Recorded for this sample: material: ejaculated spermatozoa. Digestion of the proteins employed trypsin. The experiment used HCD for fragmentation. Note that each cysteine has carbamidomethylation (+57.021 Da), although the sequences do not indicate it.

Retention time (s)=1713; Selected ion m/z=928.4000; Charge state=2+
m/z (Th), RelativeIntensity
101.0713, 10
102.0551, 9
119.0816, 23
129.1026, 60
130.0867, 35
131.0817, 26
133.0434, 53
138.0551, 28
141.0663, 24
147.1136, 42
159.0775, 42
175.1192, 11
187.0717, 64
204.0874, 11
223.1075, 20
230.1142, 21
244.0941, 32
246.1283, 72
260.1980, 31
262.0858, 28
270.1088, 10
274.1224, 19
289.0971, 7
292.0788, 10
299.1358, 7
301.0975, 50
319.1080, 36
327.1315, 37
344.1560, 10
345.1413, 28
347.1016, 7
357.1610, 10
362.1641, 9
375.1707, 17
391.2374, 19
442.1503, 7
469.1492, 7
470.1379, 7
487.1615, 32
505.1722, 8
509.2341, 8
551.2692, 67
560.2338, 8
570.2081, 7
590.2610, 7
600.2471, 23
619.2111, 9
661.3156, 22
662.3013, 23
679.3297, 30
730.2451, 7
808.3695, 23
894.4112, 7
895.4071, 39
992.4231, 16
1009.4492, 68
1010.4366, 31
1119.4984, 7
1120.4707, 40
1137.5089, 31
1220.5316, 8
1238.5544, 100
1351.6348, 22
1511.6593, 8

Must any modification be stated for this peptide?
Yes - deamidation on Q11.

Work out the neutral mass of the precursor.
(m/z − 1.00728) × 2 = 1854.785 Da.

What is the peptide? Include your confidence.
GEGTCITQNSQ(+0.98)QCMLK - secure

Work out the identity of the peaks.
101.0713: immonium Q; 102.0551: immonium E; 129.1026: y1-H2O; 130.0867: y1-NH3; 133.0434: immonium C(cam); 147.1136: y1; 159.0775: a2; 187.0717: b2; 230.1142: int. TQ; 244.0941: b3; 246.1283: int. CI-CO; 260.1980: y2; 262.0858: int. TC; 274.1224: int. CI; 289.0971: int. QC; 292.0788: int. CM; 301.0975: int. GTC-H2O; 319.1080: int. GTC; 327.1315: b4-H2O; 344.1560: int. TQN; 345.1413: b4; 357.1610: int. TCI-H2O; 375.1707: int. TCI; 391.2374: y3; 487.1615: b5-H2O; 505.1722: b5; 551.2692: y4; 600.2471: b6-H2O; 662.3013: y5-NH3; 679.3297: y5; 808.3695: y6; 895.4071: y7; 992.4231: y8-NH3; 1009.4492: y8; 1119.4984: y9-H2O; 1120.4707: y9-NH3; 1137.5089: y9; 1220.5316: y10-H2O; 1238.5544: y10; 1351.6348: y11; 1511.6593: y12

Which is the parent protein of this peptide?
Acrosomal protein SP-10 (ACRV1, P26436), residues 205 to 220.

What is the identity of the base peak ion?
The peak at m/z 1238.5544 is y10: the last 10 residues (TQNSQQCMLK), charge 1+.